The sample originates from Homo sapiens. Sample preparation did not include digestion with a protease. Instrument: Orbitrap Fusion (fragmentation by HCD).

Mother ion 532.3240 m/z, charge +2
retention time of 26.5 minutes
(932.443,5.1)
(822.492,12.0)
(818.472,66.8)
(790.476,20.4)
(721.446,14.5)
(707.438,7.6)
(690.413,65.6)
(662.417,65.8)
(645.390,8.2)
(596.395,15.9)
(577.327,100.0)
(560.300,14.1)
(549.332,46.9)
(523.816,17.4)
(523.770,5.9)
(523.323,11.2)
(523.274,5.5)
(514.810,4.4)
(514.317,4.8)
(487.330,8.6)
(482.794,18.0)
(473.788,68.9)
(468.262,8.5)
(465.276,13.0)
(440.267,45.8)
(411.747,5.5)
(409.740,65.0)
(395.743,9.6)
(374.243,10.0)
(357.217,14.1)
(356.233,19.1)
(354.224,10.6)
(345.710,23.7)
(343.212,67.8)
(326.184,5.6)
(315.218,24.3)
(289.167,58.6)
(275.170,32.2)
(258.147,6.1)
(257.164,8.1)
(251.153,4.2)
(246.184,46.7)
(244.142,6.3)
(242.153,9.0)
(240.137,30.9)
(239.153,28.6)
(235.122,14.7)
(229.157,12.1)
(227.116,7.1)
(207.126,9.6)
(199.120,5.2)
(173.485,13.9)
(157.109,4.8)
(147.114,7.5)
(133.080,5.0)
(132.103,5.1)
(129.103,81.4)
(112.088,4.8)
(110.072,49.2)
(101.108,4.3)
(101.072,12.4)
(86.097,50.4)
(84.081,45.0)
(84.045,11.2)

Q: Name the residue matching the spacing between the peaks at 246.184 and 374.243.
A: The match is glutamine (Q): gap 128.059, residue mass 128.059.

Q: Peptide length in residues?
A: 9 residues long.

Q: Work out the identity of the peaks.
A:
  246.184 y2 +KV
  374.243 y3 +Q
  487.330 y4 +L
  721.446 y6 +PH
  244.142 b2 +RS
  343.212 b3 +V
  440.267 b4 +P
  577.327 b5 +H
  289.167 b5^2+
  690.413 b6 +L
  345.710 b6^2+
  818.472 b7 +Q
  409.740 b7^2+
  473.788 b8^2+ +K
  229.157 y2-NH3
  356.233 y3-H2O
  357.217 y3-NH3
  227.116 b2-NH3
  326.184 b3-NH3
  560.300 b5-NH3
  465.276 b8-NH3^2+
  315.218 a3
  549.332 a5
  662.417 a6
  790.476 a7
  523.323 precursor-H2O^2+
  523.816 precursor-NH3^2+
  207.126 internal PH-CO
  235.122 internal PH
  242.153 internal LQ
  251.153 internal HL
  257.164 internal QK
  84.045 imm(Q-NH3)
  84.081 imm(K-NH3)
  86.097 imm(L/I)
  101.072 imm(Q)
  101.108 imm(K)
  110.072 imm(H)
  112.088 imm(R-NH3)

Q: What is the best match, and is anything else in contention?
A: RSVPHLQKV - secure